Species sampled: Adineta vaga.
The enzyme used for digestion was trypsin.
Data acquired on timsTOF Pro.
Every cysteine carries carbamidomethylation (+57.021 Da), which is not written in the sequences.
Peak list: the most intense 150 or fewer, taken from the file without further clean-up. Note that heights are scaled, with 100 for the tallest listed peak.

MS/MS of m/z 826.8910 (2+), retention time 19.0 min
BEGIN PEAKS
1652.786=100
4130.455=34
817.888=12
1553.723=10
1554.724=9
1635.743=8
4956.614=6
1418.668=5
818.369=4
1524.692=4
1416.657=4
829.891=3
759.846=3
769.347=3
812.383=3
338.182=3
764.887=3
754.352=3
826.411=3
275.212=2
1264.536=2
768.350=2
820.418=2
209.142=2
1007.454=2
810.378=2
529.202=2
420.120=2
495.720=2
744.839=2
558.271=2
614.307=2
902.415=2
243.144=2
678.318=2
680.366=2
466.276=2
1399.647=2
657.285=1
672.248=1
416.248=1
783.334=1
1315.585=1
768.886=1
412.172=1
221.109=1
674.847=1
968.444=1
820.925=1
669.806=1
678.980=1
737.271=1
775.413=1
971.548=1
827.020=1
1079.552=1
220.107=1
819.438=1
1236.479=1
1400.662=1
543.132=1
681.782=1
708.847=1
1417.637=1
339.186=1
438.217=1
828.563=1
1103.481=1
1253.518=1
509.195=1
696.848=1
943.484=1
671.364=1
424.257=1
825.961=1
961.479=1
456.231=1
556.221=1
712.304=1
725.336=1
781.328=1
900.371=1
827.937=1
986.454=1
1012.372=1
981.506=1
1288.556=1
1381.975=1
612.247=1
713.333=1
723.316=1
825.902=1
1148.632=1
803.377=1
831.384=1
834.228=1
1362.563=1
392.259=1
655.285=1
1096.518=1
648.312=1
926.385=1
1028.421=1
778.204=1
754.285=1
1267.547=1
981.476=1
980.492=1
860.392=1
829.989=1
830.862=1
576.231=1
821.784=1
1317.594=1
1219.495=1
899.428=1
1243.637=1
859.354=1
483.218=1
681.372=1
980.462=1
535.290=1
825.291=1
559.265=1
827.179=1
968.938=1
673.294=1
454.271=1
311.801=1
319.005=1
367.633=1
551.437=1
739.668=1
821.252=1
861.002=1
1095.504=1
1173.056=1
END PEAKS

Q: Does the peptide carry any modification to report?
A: No, nothing to report.

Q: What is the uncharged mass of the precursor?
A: First m/z − 1.00728, then × 2: 1651.767 Da.

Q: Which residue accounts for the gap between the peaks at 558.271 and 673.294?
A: The gap equals 115.023 and corresponds to aspartate (D), which has a residue mass of 115.027.

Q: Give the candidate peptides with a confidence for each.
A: VHTGYDWNQYNKK, probability 99%

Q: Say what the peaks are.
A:
- a2, 209.142
- y2, 275.212
- b3, 338.182
- b3 isotope, 339.186
- y4-NH3, 535.290
- b5, 558.271
- b6-H2O, 655.285
- b6, 673.294
- y5, 680.366
- y5 isotope, 681.372
- b12-H2O++, 744.839
- y12-H2O++, 768.350
- parent-H2O++, 817.888
- parent-NH3++, 818.369
- y7, 980.492
- y8, 1095.504
- b10, 1264.536
- y10, 1315.585
- y11-NH3, 1399.647
- y11-NH3 isotope, 1400.662
- y11, 1416.657
- y12, 1553.723
- y12 isotope, 1554.724
- parent, 1652.786